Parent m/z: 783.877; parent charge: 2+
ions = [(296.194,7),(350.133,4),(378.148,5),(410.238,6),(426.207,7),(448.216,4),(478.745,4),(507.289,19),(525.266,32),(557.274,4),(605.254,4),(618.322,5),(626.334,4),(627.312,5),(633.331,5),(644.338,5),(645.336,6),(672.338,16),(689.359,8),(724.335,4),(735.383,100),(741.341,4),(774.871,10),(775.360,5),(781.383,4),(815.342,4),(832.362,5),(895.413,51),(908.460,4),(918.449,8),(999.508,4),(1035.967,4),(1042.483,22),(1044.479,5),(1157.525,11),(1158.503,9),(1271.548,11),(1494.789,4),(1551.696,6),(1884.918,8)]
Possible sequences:
- [+26.0157]-VGINDFC[+57.0215]PMGFGVK | 0.40
Fragment assignments: 296.194 b3, 410.238 b4, 448.216 y8++, 507.289 y5, 525.266 b5, 644.338 a6, 672.338 b6, 735.383 y7, 774.871 parent-H2O++, 775.360 parent-NH3++, 815.342 b7-NH3, 832.362 b7, 895.413 y8, 1042.483 y9, 1271.548 y11

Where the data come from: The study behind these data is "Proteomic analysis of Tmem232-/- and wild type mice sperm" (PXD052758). The analysed material came from Mus musculus. Conditions of this sample: material: sperm from caudal epididymis; time: 8 weeks old; multiplexed genotypes: Tmem232 knockout and wild type. The proteins had been digested by trypsin. What were the spectra measured on? timsTOF Pro. Note that fragments of known charge are reported as if singly charged.